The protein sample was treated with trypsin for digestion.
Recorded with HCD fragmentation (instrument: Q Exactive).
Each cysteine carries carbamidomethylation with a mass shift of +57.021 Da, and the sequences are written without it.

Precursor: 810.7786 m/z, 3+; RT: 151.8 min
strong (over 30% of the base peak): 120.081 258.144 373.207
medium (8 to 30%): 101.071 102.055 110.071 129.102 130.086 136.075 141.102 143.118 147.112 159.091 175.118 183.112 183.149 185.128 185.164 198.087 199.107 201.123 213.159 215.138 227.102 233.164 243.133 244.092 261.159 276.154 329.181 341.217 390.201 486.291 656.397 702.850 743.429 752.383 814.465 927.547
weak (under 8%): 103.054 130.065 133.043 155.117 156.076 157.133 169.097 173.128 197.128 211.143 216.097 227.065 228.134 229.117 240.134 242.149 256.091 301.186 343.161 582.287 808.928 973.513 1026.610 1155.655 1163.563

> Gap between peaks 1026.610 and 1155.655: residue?
The match is glutamate (E): gap 129.045, residue mass 129.043.

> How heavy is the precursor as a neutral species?
2429.314 Da, calculated as (m/z − 1.00728) × 3.

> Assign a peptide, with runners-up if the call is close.
IVQDSATNSVFLEVIASGLLPEK
Certainty: near certain, 99%

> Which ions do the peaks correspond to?
y(3)+: 373.207
immonium F: 120.081
y(2)-H2O+: 258.144
a(2)+: 185.164
internal PE: 227.102
y(4)+: 486.291
y(1)-H2O+: 129.102
internal FL-CO: 233.164
y(1)+: 147.112
y(8)+: 814.465
y(7)+: 743.429
internal PE-CO: 199.107
internal LE: 243.133
internal EV-CO: 201.123
y(6)+: 656.397
immonium Q: 101.071
y(9)+: 927.547
b(2)+: 213.159
internal FL: 261.159
y(1)-NH3+: 130.086
immonium E: 102.055
internal TN-H2O: 198.087
internal LE-CO: 215.138
y(2)+: 276.154
b(3)+: 341.217
internal FLE: 390.201
internal LP-CO: 183.149
internal IA: 185.128
internal QD: 244.092
internal IASG: 329.181
internal VQ: 228.134
y(11)+: 1155.655
internal TN: 216.097
internal LP: 211.143
y(10)+: 1026.610
internal VQD: 343.161
internal IA-CO: 157.133
internal EV: 229.117

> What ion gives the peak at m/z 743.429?
The ion y(7)+ accounts for m/z 743.429: the last 7 residues (SGLLPEK), charge 1+.

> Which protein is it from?
Bm5067, isoform b (Bm5067, A0A1I9G323), residues 30 to 52; it is shared, with other genes numbering 1.

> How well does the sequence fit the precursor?
Calculation gives m/z 810.7757, hence an error of +3.5 ppm.